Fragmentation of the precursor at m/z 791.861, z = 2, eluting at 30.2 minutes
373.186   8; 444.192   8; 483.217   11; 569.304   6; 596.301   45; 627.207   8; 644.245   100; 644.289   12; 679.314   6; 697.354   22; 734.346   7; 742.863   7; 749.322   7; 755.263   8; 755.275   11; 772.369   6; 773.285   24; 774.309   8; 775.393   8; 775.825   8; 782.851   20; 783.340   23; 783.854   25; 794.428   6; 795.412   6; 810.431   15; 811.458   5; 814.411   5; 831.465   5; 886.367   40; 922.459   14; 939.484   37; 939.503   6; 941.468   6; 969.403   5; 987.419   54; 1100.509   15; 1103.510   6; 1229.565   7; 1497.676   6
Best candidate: PQEQLTLEPY[+79.9663]ER
How sure: high, 99%
Alternative assignments: -
PTMs: phosphorylation on Y10
Bond coverage: 6 of 11
Observed mass: 1581.707 Da
Residues whose order the peaks leave open: P1-Q2, E3-Q4, P9-R12
Peak labels:
373.186   8 [n/a]; 444.192   8 [n/a]; 483.217   11 [b4+]; 569.304   6 [n/a]; 596.301   45 [b5+]; 627.207   8 [y4-NH3+]; 644.245   100 [y4+]; 644.289   12 [n/a]; 679.314   6 [y10++]; 697.354   22 [b6+]; 734.346   7 [n/a]; 742.863   7 [precursor-H3PO4++]; 749.322   7 [n/a]; 755.263   8 [n/a]; 755.275   11 [y5-H2O+]; 772.369   6 [n/a]; 773.285   24 [y5+]; 774.309   8 [n/a]; 775.393   8 [n/a]; 775.825   8 [n/a]; 782.851   20 [precursor-H2O++]; 783.340   23 [precursor-NH3++]; 783.854   25 [n/a]; 794.428   6 [n/a]; 795.412   6 [n/a]; 810.431   15 [b7+]; 811.458   5 [n/a]; 814.411   5 [n/a]; 831.465   5 [n/a]; 886.367   40 [y6+]; 922.459   14 [b8-NH3+]; 939.484   37 [b8+]; 939.503   6 [n/a]; 941.468   6 [n/a]; 969.403   5 [y7-H2O+]; 987.419   54 [y7+]; 1100.509   15 [y8+]; 1103.510   6 [n/a]; 1229.565   7 [n/a]; 1497.676   6 [n/a]

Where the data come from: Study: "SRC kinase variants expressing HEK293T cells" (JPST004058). Organism: Homo sapiens. Recorded for this sample: strain: HEK293T; material: cell lysate; extract: TiO2 phosphopeptide enrichment. Digestion was done with trypsin.